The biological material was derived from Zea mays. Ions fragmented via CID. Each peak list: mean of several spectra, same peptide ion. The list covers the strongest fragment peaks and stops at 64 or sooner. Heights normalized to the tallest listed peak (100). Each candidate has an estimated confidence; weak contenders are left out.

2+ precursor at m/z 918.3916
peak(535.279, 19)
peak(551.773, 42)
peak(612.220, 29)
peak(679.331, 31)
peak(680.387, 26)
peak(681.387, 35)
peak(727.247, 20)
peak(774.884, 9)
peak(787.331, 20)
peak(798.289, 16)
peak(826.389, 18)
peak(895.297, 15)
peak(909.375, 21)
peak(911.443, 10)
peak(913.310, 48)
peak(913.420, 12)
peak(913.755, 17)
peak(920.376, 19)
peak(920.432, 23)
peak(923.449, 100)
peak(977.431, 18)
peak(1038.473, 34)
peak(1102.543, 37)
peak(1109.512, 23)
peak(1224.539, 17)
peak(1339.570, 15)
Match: FDSFDDADPFGSSGPFK - 99%
Mods: none; Monoisotopic mass: 1834.7686 Da
Peak labels:
peak(535.279, 19) [y5]
peak(551.773, 42) [?]
peak(612.220, 29) [b5]
peak(679.331, 31) [y7]
peak(680.387, 26) [?]
peak(681.387, 35) [?]
peak(727.247, 20) [b6]
peak(774.884, 9) [?]
peak(787.331, 20) [y15++]
peak(798.289, 16) [b7]
peak(826.389, 18) [y8]
peak(895.297, 15) [b8-H2O]
peak(909.375, 21) [precursor-H2O++]
peak(911.443, 10) [?]
peak(913.310, 48) [b8]
peak(913.420, 12) [?]
peak(913.755, 17) [?]
peak(920.376, 19) [?]
peak(920.432, 23) [?]
peak(923.449, 100) [y9]
peak(977.431, 18) [?]
peak(1038.473, 34) [y10]
peak(1102.543, 37) [?]
peak(1109.512, 23) [y11]
peak(1224.539, 17) [y12]
peak(1339.570, 15) [y13]